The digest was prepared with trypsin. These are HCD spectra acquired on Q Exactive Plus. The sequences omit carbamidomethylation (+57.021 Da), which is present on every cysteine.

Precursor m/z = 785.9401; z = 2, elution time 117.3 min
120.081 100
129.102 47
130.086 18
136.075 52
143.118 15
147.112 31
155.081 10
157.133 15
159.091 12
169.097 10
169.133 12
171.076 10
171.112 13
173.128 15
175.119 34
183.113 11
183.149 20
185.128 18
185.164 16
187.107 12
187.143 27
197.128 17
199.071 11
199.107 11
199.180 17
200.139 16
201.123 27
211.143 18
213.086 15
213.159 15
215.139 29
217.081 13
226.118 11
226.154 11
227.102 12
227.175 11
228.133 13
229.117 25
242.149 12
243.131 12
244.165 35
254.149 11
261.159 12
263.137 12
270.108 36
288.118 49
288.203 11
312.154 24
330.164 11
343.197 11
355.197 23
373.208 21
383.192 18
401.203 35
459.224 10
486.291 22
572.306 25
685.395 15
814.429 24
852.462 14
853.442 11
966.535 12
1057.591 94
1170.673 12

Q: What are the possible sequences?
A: IDTALPDVFLIEPK
Certainty: 99%

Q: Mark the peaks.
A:
| m/z | ion |
|---|---|
| 120.08 | imm. F |
| 1057.59 | y9 |
| 288.12 | internal DTA |
| 129.10 | y1-H2O |
| 270.11 | internal DTA-H2O |
| 401.20 | b4 |
| 244.17 | y2 |
| 147.11 | y1 |
| 201.12 | a2 |
| 572.31 | internal PDVFL |
| 229.12 | b2 |
| 312.15 | b3-H2O |
| 355.20 | y3-H2O |
| 486.29 | y4 |
| 373.21 | y3 |
| 383.19 | b4-H2O |
| 130.09 | y1-NH3 |
| 685.40 | internal PDVFLI |
| 1170.67 | y10 |
| 226.15 | y2-H2O |
| 330.16 | b3 |
| 459.22 | internal PDVF |

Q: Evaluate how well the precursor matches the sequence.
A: The error is +0.2 ppm, given a calculated m/z of 785.9400.

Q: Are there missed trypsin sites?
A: No.

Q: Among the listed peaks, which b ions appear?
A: b2, b3 and b4.

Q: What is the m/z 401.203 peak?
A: The ion b4 gives the peak at m/z 401.203; it corresponds to the first 4 residues (IDTA), charge 1+.